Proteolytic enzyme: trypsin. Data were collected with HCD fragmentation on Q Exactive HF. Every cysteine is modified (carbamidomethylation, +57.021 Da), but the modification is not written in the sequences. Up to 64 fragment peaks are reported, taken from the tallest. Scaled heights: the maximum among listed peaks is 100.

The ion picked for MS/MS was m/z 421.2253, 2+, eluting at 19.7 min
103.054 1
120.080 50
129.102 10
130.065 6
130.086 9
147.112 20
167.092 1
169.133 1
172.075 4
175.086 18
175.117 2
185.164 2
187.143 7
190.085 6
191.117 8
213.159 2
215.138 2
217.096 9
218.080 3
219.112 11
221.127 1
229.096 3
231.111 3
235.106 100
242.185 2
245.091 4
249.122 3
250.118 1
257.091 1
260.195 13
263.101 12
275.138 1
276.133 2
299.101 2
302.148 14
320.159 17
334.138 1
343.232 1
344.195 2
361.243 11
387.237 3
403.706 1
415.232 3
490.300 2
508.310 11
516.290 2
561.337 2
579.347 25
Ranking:
1. DFAFTIK, 98%
Modifications: none
Formula: C41H60N8O11
Theoretical neutral mass: 840.4382 Da
Intensity explained: 82%
Bonds covered: 5 of 6
Stretches of unproven order: D1-F2
What each peak is:
103.054 1 ?
120.080 50 immonium F
129.102 10 y1-18
130.065 6 ?
130.086 9 y1-17
147.112 20 y1
167.092 1 ?
169.133 1 ?
172.075 4 ?
175.086 18 ?
175.117 2 ?
185.164 2 ?
187.143 7 int. TI-28
190.085 6 ?
191.117 8 int. FA-28
213.159 2 ?
215.138 2 int. TI
217.096 9 ?
218.080 3 ?
219.112 11 int. FA
221.127 1 int. FT-28
229.096 3 ?
231.111 3 int. FT-18
235.106 100 a2
242.185 2 y2-18
245.091 4 b2-18
249.122 3 int. FT
250.118 1 ?
257.091 1 ?
260.195 13 y2
263.101 12 b2
275.138 1 ?
276.133 2 ?
299.101 2 ?
302.148 14 int. AFT-18
320.159 17 int. AFT
334.138 1 b3
343.232 1 y3-18
344.195 2 ?
361.243 11 y3
387.237 3 ?
403.706 1 ?
415.232 3 ?
490.300 2 y4-18
508.310 11 y4
516.290 2 ?
561.337 2 y5-18
579.347 25 y5